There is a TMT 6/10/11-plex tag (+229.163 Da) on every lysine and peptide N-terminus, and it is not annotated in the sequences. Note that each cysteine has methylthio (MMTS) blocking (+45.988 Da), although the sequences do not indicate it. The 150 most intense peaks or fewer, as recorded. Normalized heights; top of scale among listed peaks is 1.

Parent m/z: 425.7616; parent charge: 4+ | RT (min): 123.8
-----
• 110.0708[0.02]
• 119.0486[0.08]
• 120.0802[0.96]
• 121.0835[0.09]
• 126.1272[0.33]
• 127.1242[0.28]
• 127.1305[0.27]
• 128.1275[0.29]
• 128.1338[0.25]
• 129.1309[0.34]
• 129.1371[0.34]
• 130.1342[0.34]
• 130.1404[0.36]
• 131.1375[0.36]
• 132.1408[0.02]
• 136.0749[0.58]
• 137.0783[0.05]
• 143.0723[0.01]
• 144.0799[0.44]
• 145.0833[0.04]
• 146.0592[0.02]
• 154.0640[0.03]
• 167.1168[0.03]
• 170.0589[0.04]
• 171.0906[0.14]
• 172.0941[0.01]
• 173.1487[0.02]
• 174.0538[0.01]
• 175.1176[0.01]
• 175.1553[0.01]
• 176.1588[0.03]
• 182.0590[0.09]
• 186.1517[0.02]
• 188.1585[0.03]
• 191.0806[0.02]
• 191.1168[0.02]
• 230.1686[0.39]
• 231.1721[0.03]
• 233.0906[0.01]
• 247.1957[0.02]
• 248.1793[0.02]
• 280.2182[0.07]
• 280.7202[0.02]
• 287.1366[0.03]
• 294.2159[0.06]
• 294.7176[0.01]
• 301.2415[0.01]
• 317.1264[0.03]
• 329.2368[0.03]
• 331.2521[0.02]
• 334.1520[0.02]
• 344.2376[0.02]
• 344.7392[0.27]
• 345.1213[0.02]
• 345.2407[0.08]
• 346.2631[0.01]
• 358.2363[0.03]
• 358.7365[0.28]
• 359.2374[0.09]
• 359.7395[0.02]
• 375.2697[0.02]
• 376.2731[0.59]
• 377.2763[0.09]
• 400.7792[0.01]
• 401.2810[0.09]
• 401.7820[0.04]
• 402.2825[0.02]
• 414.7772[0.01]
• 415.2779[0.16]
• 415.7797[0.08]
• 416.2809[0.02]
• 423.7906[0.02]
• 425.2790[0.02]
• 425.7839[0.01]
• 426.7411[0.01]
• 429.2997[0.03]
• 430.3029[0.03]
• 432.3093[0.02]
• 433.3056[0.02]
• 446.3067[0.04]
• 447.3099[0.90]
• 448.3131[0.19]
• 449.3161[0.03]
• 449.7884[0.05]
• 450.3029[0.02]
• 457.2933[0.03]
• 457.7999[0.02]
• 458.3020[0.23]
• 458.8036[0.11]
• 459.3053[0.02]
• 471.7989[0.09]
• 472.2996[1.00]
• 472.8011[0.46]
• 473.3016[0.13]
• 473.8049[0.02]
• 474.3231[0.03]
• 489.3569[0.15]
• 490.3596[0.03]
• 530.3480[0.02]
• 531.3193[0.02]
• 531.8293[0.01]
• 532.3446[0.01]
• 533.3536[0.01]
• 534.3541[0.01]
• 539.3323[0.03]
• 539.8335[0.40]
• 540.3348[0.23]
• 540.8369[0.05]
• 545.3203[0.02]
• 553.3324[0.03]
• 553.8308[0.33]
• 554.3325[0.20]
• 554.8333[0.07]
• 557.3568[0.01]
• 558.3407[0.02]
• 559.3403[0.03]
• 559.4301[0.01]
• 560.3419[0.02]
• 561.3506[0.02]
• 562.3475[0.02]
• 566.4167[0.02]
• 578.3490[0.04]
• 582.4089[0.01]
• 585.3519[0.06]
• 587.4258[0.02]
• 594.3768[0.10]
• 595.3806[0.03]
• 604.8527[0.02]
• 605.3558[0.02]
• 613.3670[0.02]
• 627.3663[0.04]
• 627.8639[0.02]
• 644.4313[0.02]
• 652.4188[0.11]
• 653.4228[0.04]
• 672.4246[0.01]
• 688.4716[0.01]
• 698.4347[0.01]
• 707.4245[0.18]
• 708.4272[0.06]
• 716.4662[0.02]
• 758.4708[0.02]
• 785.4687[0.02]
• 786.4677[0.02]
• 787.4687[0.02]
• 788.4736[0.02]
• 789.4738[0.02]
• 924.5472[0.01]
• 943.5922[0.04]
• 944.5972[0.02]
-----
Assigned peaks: [(472.2996, "b4++"), (120.0802, "immonium F"), (447.3099, "y2"), (376.2731, "y1"), (136.0749, "immonium Y"), (472.8011, "b4++ isotope"), (230.1686, "whole tag"), (131.1375, "reporter"), (130.1404, "reporter"), (129.1371, "reporter"), (130.1342, "reporter"), (129.1309, "reporter"), (553.8308, "b5++"), (126.1272, "reporter"), (128.1275, "reporter"), (358.7365, "b2++"), (127.1242, "reporter"), (127.1305, "reporter"), (128.1338, "reporter"), (554.3325, "b5++ isotope"), (448.3131, "y2 isotope"), (415.2779, "b3++"), (473.3016, "b4++ 2nd isotope"), (594.3768, "y3"), (359.2374, "b2++ isotope"), (377.2763, "y1 isotope"), (121.0835, "immonium F isotope"), (415.7797, "b3++ isotope"), (554.8333, "b5++ 2nd isotope"), (294.2159, "b1++"), (137.0783, "immonium Y isotope"), (627.3663, "b6++"), (943.5922, "b4"), (429.2997, "y2-H2O"), (595.3806, "y3 isotope"), (231.1721, "whole tag isotope"), (449.3161, "y2 2nd isotope"), (359.7395, "b2++ 2nd isotope"), (416.2809, "b3++ 2nd isotope"), (627.8639, "b6++ isotope"), (545.3203, "b5-NH3++"), (716.4662, "b2"), (587.4258, "b1"), (944.5972, "b4 isotope"), (473.8049, "b4++ 3rd isotope"), (132.1408, "reporter isotope"), (688.4716, "a2"), (294.7176, "b1++ isotope"), (559.4301, "a1")]
Call: KELNYFAK
Confidence: confident
Chemical formula: C72[13C]12H133N14[15N]3O19 | Precursor error: -6.1 ppm | Explained intensity: 69% | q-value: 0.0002 | Observed mass: 1699.017 Da | Residues whose order the peaks leave open: none

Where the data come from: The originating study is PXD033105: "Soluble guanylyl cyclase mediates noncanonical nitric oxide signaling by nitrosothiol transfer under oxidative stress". The study's record names Mus musculus and Rattus norvegicus. The sample was digested using trypsin. Mass spectrometer used: Q Exactive HF.